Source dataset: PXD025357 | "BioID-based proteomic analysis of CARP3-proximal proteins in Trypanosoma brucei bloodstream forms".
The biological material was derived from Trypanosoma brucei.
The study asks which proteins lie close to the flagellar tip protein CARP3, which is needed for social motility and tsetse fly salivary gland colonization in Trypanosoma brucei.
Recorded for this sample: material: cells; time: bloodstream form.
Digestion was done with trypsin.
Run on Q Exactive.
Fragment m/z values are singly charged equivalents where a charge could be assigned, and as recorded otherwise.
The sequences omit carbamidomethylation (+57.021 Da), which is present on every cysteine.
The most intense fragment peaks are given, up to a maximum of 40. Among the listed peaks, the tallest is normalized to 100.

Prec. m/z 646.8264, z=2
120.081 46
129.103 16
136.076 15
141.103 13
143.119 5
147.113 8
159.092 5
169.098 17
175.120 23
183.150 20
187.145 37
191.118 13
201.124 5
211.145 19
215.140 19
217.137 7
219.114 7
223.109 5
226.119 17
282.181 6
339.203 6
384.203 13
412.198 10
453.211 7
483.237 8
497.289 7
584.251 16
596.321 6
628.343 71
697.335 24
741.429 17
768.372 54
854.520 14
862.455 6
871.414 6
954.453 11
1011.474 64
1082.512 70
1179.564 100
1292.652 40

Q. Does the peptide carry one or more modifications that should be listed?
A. None to report.

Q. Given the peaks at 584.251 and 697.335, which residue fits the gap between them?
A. The two peaks differ by 113.084; this matches leucine or isoleucine (L/I), residue mass 113.084.

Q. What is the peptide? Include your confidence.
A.
* LPAGWALMYDR - 99%

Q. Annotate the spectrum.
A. 136.076 is Y immonium | 141.103 is PA-28 internal | 159.092 is W immonium | 169.098 is PA internal | 175.120 is y1 | 183.150 is a2 | 211.145 is b2 | 226.119 is PAG internal | 282.181 is b3 | 339.203 is b4 | 412.198 is PAGW internal | 453.211 is y3 | 483.237 is PAGWA internal | 584.251 is y4 | 596.321 is b6 | 697.335 is y5 | 768.372 is y6 | 954.453 is y7 | 1011.474 is y8 | 1082.512 is y9 | 1179.564 is y10 | 1292.652 is precursor

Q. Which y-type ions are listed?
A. y1, y3, y4, y5, y6, y7, y8, y9 and y10.

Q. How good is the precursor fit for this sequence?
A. Error -0.1 ppm vs. calculated m/z 646.8264.

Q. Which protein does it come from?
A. WW domain-containing protein (Tb08.5H5.350, Q57UK1), residues 366 to 376.

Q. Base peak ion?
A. The peak at m/z 1179.564 is y10: the last 10 residues (PAGWALMYDR), charge 1+.